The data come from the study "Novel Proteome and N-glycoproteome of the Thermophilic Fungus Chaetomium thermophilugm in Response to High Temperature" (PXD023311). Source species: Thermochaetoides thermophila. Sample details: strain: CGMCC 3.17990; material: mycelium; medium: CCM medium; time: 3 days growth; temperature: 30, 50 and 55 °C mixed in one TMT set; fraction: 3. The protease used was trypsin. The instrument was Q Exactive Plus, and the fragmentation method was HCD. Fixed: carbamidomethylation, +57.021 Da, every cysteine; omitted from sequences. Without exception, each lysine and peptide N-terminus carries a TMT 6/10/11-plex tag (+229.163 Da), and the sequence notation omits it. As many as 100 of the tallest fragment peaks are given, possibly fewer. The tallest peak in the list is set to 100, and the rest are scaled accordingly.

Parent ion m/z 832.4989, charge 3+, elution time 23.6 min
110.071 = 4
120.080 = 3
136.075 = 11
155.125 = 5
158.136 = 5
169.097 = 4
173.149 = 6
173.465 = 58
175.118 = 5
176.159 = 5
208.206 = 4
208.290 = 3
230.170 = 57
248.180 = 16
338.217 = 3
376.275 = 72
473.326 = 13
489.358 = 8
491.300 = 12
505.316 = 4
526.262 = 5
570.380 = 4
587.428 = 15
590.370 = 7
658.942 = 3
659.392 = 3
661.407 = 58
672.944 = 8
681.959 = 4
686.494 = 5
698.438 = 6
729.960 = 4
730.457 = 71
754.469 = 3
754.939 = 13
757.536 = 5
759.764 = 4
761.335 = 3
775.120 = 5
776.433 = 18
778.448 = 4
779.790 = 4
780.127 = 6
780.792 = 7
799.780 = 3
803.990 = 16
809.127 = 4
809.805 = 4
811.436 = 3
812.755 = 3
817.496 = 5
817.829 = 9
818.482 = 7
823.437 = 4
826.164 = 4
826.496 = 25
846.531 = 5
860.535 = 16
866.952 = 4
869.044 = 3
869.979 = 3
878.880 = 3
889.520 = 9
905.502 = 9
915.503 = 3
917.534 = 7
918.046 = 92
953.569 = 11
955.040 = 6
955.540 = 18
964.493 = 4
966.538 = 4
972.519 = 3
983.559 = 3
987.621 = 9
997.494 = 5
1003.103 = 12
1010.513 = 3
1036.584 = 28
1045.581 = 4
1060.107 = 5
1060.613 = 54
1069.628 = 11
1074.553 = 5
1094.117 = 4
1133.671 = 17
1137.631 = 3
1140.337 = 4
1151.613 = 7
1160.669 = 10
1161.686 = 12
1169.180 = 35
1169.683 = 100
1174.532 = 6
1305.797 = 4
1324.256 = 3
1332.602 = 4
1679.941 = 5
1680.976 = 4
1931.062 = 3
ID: KVATEKDFLDAVDK
Confidence: 0.99
Runners-up: none
Modified residues: only the fixed ones
Molecular formula: C102[13C]16H195N21[15N]4O32
Monoisotopic mass: 2494.4818 Da
Precursor mass error: -2.8 ppm
Share of listed intensity explained: 53%
Bonds covered: 12 of 13
Protein match: 26S proteasome regulatory subunit 7 homolog (CTHT_0054470, G0SBR1)
Order taken from the database: T4-E5
Peak assignments: imm(F) = 120.080 | cleaved tag = 230.170 | y1+ = 376.275 | y2+ = 491.300 | b1+ = 587.428 | y3+ = 590.370 | internal ATEK = 659.392 | y4+ = 661.407 | b6++ = 672.944 | b2+ = 686.494 | b7++ = 730.457 | y9++ = 754.939 | b3+ = 757.536 | y5+ = 776.433 | b8++ = 803.990 | parent-H2O+++ = 826.496 | b9++ = 860.535 | y11++ = 869.979 | y6+ = 889.520 | y12++ = 905.502 | b10++ = 918.046 | b11++ = 953.569 | y13++ = 955.040 | b5+ = 987.621 | b12++ = 1003.103 | y7+ = 1036.584 | b13++ = 1060.613 | y8+ = 1151.613